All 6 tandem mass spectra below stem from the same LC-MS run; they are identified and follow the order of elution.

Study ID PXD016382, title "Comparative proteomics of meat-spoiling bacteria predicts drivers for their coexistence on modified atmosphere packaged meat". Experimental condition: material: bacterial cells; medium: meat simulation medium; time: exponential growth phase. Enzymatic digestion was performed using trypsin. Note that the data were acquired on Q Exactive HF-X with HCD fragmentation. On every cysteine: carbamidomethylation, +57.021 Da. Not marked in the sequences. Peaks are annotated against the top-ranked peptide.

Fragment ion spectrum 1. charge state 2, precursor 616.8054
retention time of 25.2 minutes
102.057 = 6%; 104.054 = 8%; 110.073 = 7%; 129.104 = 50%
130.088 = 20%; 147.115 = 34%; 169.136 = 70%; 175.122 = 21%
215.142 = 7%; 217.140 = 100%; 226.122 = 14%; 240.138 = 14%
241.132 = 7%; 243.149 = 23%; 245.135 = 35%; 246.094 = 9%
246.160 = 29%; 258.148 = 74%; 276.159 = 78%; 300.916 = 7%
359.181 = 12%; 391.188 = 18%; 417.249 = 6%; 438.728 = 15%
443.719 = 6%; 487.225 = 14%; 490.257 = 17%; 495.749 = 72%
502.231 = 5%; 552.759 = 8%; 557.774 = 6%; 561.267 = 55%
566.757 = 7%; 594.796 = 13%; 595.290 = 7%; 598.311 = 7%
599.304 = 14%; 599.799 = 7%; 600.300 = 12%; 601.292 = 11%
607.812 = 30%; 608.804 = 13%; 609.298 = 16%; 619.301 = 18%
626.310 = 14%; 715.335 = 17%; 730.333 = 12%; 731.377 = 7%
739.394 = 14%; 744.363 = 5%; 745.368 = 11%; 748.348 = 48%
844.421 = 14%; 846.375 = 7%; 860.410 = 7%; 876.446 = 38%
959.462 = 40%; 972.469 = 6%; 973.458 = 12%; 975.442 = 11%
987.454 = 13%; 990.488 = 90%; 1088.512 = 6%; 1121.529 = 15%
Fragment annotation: imm(E) 102.06, y1 175.12, b2-NH3 241.13, y2 246.16, b4 502.23, y9-NH3++ 557.77, y6 731.38, b6 744.36, y7 860.41, a8 959.46, y8 975.44, b8 987.45
Best match: TRDELENEAR
Match probability: 90%
Matched intensity: 11% | Source protein: Flotillin family protein (RAK27_01055, A0AAW9JY12)

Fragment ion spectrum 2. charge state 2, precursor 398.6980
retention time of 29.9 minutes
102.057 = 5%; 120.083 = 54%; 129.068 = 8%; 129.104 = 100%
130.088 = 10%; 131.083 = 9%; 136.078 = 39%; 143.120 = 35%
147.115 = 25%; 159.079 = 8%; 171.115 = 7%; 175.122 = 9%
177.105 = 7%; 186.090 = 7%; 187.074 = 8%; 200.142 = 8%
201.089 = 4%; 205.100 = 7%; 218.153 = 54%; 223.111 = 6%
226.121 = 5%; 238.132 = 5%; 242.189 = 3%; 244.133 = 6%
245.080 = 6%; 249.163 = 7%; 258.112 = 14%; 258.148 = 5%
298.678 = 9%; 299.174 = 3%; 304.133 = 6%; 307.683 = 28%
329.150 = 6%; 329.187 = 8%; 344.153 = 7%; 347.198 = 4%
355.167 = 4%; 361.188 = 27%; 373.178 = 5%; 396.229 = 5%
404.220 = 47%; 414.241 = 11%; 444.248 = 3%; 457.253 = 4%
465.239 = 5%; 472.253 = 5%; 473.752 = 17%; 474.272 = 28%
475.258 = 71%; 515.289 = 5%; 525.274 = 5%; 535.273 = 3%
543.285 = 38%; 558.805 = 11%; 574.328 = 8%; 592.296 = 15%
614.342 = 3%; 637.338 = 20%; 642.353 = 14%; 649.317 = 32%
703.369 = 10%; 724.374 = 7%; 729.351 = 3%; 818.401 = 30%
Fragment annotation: imm(F) 120.08, y1 175.12, a2 177.11, b2 205.10, y4 535.27, y5 592.30, y6 649.32
Best match: FGGSICR
Match probability: 90%
Matched intensity: 13%

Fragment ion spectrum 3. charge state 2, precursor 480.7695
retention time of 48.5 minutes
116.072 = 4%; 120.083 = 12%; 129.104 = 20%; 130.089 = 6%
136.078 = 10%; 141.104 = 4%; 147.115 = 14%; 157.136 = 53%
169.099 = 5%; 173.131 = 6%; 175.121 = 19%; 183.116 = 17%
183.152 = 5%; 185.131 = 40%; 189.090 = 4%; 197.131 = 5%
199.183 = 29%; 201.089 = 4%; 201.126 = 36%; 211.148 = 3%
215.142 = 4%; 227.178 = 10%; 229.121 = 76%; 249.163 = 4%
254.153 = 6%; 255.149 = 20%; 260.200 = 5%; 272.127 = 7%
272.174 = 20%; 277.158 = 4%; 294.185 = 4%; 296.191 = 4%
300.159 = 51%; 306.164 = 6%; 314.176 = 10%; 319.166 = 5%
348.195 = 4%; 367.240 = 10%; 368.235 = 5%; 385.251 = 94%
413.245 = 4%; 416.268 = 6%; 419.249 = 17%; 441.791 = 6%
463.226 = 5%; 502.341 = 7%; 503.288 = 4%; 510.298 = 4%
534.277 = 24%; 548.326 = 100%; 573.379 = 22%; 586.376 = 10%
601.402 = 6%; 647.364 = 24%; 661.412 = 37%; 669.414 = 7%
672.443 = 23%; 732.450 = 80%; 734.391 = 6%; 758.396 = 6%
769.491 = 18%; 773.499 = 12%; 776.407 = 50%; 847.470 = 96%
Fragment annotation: a2 157.14, y1 175.12, b2 185.13, y2 306.16, b3 314.18, y3 419.25, y4 534.28, y5 647.36, y6-H2O 758.40, y6 776.41
Best match: LAEIDLMR
Match probability: 99%
Matched intensity: 20% | Source protein: DNA replication and repair protein RecF (recF, A0AAW9JWR9)

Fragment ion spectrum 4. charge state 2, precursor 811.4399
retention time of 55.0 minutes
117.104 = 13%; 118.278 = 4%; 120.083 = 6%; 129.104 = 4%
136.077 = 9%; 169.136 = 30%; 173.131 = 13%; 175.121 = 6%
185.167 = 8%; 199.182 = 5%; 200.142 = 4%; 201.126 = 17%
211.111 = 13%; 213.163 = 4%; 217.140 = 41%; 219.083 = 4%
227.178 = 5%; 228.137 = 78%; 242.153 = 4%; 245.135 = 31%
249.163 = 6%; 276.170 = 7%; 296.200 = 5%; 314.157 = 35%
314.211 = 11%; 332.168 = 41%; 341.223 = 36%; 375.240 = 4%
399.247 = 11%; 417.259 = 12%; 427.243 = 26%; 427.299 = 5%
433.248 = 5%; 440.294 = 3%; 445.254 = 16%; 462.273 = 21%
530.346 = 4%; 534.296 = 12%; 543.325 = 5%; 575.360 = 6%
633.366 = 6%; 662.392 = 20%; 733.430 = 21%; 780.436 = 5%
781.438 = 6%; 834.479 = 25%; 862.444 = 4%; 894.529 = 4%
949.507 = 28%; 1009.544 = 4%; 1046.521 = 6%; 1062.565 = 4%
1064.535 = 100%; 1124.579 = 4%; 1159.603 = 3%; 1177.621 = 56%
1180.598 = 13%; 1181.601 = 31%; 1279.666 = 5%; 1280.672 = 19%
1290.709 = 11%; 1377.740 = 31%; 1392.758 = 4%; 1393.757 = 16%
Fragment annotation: internal SL-CO 173.13, y1 175.12, internal LI-CO 199.18, internal SL 201.13, a2 217.14, internal MS 219.08, internal LI 227.18, b2 245.14, y2 276.17, internal SLI-H2O 296.20, b3-H2O 314.16, internal SLI 314.21, b3 332.17, y3 375.24, a4 417.26, b4-H2O 427.24, b4 445.25, y4 462.27, y5 575.36, y6 662.39, y7 733.43, y8 834.48, y9 949.51, y10-H2O 1046.52, y10 1064.54, y11-H2O 1159.60, y11 1177.62, y12 1290.71, y13 1377.74
Best match: LMSLIDDTASISVTR
Match probability: 99%
Matched intensity: 61% | Source protein: Acyl-CoA thioesterase (RAK27_09930, A0AAW9JWI2)
Further peaks fit a co-eluting peptide: VQLVGDDLFVTNTAK (2+, m/z 810.45): b2 228.14, b3 341.22, y4 433.25, b4 440.29, y5 534.30, y6 633.37, y7 780.44, y11 1180.60, y12 1279.67, y13 1392.76

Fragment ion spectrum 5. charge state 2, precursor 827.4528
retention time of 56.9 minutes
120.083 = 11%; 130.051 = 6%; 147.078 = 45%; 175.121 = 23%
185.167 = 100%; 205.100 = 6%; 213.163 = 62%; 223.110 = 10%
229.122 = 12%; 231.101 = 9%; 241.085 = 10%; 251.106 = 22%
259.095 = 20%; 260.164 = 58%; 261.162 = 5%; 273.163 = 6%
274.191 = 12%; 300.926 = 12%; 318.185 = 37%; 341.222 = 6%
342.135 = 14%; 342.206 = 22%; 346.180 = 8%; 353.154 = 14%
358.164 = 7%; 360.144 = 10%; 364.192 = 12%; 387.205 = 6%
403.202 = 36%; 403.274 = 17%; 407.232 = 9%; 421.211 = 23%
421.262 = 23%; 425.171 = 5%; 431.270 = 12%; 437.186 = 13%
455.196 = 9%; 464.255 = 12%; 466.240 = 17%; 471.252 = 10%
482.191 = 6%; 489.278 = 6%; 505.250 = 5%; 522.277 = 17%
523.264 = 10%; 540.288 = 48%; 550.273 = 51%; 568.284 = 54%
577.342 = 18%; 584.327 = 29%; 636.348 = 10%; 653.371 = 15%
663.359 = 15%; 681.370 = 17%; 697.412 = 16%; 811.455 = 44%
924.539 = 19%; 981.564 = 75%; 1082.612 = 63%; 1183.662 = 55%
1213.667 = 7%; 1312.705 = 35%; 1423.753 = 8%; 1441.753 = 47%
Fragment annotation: imm(F) 120.08, y1 175.12, a2 185.17, b2 213.16, internal VE 229.12, internal ET 231.10, internal EE-H2O 241.09, internal EE 259.10, y2 274.19, internal LNL 341.22, internal EET-H2O 342.14, b3 342.21, internal VEE 358.16, internal EET 360.14, y3 421.26, b4 471.25, y4 584.33, y5 697.41, y6 811.46, y7 924.54, y8 981.56, y9 1082.61, y10 1183.66, y11 1312.71, y12 1441.75
Best match: LVEETTGLNLYFVR
Match probability: 90%
Matched intensity: 52%

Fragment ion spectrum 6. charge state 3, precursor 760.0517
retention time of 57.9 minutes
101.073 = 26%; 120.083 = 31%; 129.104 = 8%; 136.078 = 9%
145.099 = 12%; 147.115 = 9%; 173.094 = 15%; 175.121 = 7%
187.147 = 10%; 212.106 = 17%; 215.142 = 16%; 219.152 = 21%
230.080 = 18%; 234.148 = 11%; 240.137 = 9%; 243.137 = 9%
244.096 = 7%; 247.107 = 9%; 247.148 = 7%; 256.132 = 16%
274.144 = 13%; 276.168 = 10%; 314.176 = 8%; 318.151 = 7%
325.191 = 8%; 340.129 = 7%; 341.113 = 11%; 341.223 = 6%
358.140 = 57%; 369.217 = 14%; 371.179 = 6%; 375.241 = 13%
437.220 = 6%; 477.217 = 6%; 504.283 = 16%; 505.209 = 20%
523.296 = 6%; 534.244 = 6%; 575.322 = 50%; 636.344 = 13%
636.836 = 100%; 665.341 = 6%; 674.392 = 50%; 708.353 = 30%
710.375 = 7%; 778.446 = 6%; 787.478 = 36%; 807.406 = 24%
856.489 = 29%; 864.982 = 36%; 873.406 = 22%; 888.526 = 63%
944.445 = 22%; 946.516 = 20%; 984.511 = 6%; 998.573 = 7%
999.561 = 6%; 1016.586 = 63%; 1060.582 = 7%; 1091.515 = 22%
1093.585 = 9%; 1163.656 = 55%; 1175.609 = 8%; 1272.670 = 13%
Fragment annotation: imm(F) 120.08, y1 175.12, y6-H2O++ 371.18, b5-H2O 534.24, b6 665.34, y13++ 708.35, y15++ 807.41, y8 873.41, y9 944.45, y10 1091.52
Best match: LSFM(ox)GLPTPNIFAGGENFHGR
Match probability: 90%
Matched intensity: 15%
Further peaks fit a co-eluting peptide: NDQFQTLVAEVTR (2+, m/z 760.90): b2 230.08, y2 276.17, b3 358.14, y3 375.24, y4 504.28, b4 505.21, y5 575.32, y6 674.39, y7 787.48, y8 888.53, y9 1016.59, y10 1163.66